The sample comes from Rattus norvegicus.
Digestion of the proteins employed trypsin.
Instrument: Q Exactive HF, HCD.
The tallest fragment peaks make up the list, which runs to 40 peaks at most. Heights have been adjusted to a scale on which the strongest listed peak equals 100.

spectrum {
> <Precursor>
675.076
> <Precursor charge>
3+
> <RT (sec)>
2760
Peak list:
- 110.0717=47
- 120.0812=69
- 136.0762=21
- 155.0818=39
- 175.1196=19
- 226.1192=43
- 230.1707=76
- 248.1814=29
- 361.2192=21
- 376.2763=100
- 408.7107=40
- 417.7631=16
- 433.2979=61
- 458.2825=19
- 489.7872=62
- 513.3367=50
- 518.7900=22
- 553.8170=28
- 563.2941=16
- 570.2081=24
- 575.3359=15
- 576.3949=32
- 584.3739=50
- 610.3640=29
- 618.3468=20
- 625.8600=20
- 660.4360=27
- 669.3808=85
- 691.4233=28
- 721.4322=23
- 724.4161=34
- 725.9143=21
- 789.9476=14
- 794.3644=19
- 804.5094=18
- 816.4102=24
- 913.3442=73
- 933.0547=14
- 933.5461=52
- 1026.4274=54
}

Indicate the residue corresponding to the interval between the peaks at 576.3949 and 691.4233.
They sit 115.0284 apart, and that matches aspartate (D) (residue mass 115.0269).

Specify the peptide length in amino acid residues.
11 residues long.

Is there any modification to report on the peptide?
Yes. To be listed: a TMT 6/10/11-plex tag on the N-terminus, a TMT 6/10/11-plex tag on K3 and a TMT 6/10/11-plex tag on K11.

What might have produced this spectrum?
[TMT6plex]-FEK[TMT6plex]DQIIDSLK[TMT6plex] (very high)

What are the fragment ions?
y1 +K[TMT6plex] at 376.28, y3 +SL at 576.39, y4 +D at 691.42, y5 +I at 804.51, b4 2+ at 489.79, b5 2+ +Q at 553.82, b6 2+ +I at 610.36, b8 2+ +ID at 724.42, Imm-F at 120.08, cleaved tag at 230.17

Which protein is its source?
SCY1-like protein 2 (Scyl2, A0A0G2JVC2), residues 77 to 87; the same sequence is also encoded elsewhere (other genes: 1).

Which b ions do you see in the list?
b4, b5, b6 and b8.

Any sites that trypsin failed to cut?
missed=1; after K3.

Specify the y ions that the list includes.
y1, y3, y4 and y5.